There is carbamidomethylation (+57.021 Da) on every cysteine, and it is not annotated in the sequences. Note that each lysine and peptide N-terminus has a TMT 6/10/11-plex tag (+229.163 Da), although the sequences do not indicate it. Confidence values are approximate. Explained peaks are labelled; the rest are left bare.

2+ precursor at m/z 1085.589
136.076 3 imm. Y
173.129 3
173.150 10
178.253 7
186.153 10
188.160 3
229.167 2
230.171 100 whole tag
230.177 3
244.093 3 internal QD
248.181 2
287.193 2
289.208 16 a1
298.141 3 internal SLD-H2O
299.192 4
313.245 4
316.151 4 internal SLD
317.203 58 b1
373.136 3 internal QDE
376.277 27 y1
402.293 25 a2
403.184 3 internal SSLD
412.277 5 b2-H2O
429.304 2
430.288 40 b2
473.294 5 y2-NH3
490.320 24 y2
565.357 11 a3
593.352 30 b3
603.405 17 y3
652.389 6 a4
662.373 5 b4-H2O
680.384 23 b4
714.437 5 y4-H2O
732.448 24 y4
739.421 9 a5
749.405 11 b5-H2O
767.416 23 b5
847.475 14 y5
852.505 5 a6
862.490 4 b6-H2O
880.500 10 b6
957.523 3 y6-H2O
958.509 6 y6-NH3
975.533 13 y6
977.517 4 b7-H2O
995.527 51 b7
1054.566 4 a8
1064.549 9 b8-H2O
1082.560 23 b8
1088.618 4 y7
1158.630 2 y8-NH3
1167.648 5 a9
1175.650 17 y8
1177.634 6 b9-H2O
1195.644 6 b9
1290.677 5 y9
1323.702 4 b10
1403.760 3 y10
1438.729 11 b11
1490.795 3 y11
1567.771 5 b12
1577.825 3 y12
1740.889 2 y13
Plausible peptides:
1. SIYSSLDSIQDELNK, 99%
Mods: only the fixed ones | Formula: C89[13C]8H158N20[15N]2O33 | Monoisotopic mass: 2169.1571 Da | Explained intensity: 93% | Bond coverage: 14 of 14 | Observed mass: 2169.163 Da

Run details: The sample derives from Desulfitobacterium hafniense DCB-2. Conditions of this sample: strain: DCB-2; material: cells; extract: OFF-Gel peptide fraction; fraction: 01. Protease: trypsin. Note that the data were acquired on Orbitrap Fusion Lumos with HCD fragmentation.